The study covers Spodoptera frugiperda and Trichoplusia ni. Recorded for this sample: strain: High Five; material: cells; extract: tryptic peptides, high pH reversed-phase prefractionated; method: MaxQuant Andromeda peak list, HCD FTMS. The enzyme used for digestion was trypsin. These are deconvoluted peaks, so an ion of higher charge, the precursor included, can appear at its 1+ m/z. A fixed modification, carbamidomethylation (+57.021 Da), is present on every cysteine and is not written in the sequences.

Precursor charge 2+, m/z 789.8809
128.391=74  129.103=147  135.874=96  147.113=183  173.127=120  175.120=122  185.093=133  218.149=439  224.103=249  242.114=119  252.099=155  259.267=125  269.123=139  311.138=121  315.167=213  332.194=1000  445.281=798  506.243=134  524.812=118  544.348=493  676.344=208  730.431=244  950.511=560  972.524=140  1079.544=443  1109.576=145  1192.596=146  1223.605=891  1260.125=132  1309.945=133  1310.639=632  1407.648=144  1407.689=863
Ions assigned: 147.11 = y1 | 218.15 = y2 | 332.19 = y3 | 445.28 = y4 | 544.35 = y5 | 730.43 = y6 | 950.51 = y8 | 1079.54 = y9 | 1223.61 = y11 | 1310.64 = y12 | 1407.69 = y13 | 269.12 = b3 | 129.10 = y1-H2O | 315.17 = y3-NH3 | 252.10 = b3-NH3 | 185.09 = internal PS | 224.10 = internal GPS-H2O | 242.11 = internal GPS | 506.24 = internal GYWV
First choice: NGPSGSEGYWVINAK [0.99]
Monoisotopic mass: 1577.7474 Da
Error: -0.1 ppm
Share of listed intensity explained: 81%
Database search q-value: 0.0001
Organism: Trichoplusia ni
Neutral mass: 1577.747 Da
Order not shown by the fragments: N1-G2, G5-S6, G8-Y9